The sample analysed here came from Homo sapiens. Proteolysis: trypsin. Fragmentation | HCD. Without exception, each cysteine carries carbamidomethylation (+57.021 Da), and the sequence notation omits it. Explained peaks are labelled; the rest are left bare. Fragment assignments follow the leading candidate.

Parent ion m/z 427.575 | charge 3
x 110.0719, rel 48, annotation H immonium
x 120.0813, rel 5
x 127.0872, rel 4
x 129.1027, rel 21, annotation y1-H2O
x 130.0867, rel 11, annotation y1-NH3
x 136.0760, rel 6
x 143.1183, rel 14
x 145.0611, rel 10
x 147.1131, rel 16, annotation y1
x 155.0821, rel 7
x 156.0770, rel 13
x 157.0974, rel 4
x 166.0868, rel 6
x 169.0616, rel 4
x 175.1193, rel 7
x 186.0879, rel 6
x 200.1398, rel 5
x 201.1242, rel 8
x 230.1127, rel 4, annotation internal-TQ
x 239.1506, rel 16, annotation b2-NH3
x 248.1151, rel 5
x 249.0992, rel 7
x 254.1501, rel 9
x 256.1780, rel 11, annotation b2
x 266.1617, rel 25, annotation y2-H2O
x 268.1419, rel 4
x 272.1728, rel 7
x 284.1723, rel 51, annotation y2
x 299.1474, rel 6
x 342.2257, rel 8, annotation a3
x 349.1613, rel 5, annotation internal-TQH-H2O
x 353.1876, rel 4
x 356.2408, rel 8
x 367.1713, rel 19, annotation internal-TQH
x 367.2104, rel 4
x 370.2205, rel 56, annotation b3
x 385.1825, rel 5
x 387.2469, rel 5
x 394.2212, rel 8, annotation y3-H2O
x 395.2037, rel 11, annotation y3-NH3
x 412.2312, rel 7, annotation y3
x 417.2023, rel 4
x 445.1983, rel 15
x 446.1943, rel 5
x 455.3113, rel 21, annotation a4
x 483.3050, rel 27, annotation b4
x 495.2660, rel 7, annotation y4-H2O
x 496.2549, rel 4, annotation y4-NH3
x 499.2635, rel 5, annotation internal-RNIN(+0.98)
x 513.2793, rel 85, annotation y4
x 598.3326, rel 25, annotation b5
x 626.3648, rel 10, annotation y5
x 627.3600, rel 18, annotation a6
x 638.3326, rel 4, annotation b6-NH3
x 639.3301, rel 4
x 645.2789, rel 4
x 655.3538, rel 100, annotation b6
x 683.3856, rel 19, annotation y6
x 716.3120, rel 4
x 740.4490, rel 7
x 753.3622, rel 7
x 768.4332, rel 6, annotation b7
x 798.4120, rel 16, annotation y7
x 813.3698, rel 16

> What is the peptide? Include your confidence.
1) VRNIN(+0.98)GITQHK (prob. 0.99)

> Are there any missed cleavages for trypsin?
The enzyme failed to cut after R2, giving a count of 1.

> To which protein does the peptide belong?
Serrate RNA effector molecule homolog (SRRT, Q9BXP5), residues 504 to 514.